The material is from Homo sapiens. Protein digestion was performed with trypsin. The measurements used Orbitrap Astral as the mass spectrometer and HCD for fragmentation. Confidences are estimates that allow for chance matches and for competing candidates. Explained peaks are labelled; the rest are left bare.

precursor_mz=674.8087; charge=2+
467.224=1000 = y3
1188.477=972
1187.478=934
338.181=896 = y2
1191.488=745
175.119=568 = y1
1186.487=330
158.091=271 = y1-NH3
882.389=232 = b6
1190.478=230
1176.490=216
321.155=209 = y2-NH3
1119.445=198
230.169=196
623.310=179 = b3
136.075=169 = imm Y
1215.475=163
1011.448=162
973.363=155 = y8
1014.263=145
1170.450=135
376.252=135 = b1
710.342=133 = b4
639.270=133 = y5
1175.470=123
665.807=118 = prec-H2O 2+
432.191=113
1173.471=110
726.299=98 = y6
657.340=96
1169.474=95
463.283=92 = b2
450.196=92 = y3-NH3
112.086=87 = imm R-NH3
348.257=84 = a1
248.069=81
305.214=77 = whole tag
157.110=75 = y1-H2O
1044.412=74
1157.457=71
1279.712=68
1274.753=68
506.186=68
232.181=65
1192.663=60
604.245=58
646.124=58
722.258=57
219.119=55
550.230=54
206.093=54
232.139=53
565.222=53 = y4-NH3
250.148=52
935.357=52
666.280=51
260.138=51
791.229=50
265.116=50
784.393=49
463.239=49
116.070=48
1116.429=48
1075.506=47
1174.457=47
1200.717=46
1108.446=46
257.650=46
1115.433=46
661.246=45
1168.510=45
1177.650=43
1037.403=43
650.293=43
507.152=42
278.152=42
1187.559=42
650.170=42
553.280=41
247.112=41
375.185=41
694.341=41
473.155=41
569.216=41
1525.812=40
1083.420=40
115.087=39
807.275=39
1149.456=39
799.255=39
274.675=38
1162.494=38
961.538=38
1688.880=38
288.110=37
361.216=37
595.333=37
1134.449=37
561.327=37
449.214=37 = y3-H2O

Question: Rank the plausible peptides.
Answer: [+304.2071]-ASC[+57.0215]SGDEYR
Assignment confidence: confident, 99%
Also possible: nothing close

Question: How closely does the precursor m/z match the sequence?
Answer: The computed m/z is 674.8098; the error is therefore -1.6 ppm.

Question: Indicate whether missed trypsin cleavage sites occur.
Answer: None present.

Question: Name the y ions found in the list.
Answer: y1, y2, y3, y5, y6 and y8.

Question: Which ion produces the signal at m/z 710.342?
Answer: m/z 710.342 is assigned as b4, that is, the first 4 residues (ASCS), charge 1+.